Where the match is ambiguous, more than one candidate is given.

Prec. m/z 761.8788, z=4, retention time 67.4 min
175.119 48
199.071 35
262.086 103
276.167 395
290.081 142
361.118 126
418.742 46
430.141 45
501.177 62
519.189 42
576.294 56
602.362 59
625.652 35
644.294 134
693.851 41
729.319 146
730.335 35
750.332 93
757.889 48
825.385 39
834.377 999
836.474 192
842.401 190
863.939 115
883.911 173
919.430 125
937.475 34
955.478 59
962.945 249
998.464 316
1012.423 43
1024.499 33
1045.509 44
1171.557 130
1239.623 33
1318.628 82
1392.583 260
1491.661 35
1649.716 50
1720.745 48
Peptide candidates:
* DRINDDLISEFPDKFGSC[Carbamidomethyl]VPHTTRPK - 90%
Modified residues: carbamidomethylation on C18
Molecular formula: C132H206N38O43S
Monoisotopic mass: 3043.4822 Da
Precursor error: +1.3 ppm
Backbone bonds with an ion: 9 of 25
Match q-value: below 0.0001
Organism: Mus musculus
Neutral mass: 3043.486 Da
Order not fixed by the main ion series: D1-D6, S9-E10, P12-K14, G16-V19, P20-H21, T22-K26
Fragment matches:
- y5, 602.362
- y7, 836.474
- y7²⁺, 418.742
- y11, 1239.623
- y12²⁺, 693.851
- y15²⁺, 863.939
- y15³⁺, 576.294
- y16²⁺, 937.475
- y18²⁺, 1045.509
- b6, 729.319
- b7, 842.401
- b8, 955.478
- b10, 1171.557
- b11, 1318.628
- b9-H2O, 1024.499

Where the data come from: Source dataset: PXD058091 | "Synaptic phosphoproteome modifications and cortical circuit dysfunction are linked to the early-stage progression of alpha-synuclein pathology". This one is from Mus musculus. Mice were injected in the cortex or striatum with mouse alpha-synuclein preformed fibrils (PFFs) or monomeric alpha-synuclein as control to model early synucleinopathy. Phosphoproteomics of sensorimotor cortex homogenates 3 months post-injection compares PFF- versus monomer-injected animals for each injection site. Experimental condition: strain: C57; material: sensorimotor cortex homogenate; treatment: alpha-synuclein preformed fibrils; time: 3 months post-injection; extract: phosphopeptide enrichment (PolyMAC). Proteolysis was carried out with trypsin. Recorded with HCD fragmentation (instrument: Orbitrap Fusion Lumos).